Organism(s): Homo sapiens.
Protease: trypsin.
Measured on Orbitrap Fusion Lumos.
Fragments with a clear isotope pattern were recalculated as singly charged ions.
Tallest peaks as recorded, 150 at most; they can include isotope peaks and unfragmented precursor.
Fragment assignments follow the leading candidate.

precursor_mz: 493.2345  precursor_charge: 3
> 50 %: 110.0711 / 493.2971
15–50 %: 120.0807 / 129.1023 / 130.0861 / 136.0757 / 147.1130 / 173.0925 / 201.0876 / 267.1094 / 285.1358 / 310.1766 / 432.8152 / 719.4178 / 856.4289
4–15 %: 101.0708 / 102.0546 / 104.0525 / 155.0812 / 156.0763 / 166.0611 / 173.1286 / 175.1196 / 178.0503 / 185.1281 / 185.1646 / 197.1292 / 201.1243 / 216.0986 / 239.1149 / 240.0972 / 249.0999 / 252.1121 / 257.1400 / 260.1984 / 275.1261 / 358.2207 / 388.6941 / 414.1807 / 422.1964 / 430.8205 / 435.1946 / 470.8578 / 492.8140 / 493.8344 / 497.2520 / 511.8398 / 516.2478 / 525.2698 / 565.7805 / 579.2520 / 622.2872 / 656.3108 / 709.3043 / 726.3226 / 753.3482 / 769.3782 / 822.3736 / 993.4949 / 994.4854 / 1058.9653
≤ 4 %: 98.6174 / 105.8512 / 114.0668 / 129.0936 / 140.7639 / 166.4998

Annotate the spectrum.
Q immonium = 101.0708, E immonium = 102.0546, M immonium = 104.0525, H immonium = 110.0711, F immonium = 120.0807, y1-H2O = 129.1023, y1-NH3 = 130.0861, Y immonium = 136.0757, y1 = 147.1130, a2 = 173.0925, internal SI-CO = 173.1286, b2 = 201.0876, internal SI = 201.1243, internal SQ = 216.0986, internal FH-CO = 257.1400, internal HH = 275.1261, internal FH = 285.1358, y2 = 310.1766, internal EFH = 414.1807, internal FHH = 422.1964, y8++ = 497.2520, y4 = 525.2698, y9++ = 565.7805, b5 = 622.2872, y5 = 656.3108, b6 = 709.3043, y6 = 769.3782, b7 = 822.3736, y7 = 856.4289, y8 = 993.4949

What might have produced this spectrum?
AEFHHSIMSQYK (prob. 99%)

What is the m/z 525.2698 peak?
The ion at m/z 525.2698 is y4, corresponding to the last 4 residues (SQYK), charge 1+.

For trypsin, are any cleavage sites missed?
No missed cleavages.